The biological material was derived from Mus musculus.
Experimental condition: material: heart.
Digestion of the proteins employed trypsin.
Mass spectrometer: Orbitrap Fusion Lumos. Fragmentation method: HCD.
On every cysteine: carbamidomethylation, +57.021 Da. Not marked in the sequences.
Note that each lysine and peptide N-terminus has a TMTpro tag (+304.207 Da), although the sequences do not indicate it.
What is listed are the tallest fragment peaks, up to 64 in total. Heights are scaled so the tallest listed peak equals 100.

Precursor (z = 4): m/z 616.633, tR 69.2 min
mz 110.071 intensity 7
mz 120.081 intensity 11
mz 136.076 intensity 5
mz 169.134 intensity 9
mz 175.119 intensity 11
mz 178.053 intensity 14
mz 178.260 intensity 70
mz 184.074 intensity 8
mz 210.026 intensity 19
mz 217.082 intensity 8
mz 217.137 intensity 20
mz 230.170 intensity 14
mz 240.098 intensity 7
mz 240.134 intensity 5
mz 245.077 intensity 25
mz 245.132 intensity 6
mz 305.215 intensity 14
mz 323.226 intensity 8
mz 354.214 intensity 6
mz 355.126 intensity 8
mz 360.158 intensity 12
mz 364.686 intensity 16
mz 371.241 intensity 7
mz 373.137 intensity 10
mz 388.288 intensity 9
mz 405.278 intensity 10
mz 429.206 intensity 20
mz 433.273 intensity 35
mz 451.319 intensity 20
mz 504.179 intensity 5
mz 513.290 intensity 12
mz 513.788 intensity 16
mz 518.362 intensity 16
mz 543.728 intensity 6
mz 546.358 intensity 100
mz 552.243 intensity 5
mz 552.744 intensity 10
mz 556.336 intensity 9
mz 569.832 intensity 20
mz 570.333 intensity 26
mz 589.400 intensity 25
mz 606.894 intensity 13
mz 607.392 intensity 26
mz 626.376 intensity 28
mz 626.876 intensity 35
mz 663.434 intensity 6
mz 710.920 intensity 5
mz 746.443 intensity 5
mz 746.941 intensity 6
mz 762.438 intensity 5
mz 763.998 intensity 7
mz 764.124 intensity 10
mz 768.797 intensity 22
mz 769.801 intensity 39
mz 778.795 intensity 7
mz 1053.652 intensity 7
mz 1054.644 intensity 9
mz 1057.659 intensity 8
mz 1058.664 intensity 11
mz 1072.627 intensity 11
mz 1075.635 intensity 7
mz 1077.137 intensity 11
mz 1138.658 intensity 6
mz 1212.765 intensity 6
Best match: RYNSLSILPAALGKPVR
Probability correct: 0.90
PTMs: only the fixed ones; Molecular formula: C100[13C]14H193N27[15N]4O28; Calculated monoisotopic mass: 2462.4982 Da; Cleavages seen: 5 of 16; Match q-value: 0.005; From protein: Prostamide/prostaglandin F synthase (Prxl2b, Q9DB60)
Assignments: b8++ 13C = 626.88; b8++ = 626.38; b7++ 13C = 570.33; b7++ = 569.83; intact tag = 305.22; y9++ = 606.89; b6++ = 513.29; y1 = 175.12; y3 = 371.24; y3-NH3 = 354.21; y9 = 1212.77; b7 = 1138.66; y10++ = 663.43; immonium Y = 136.08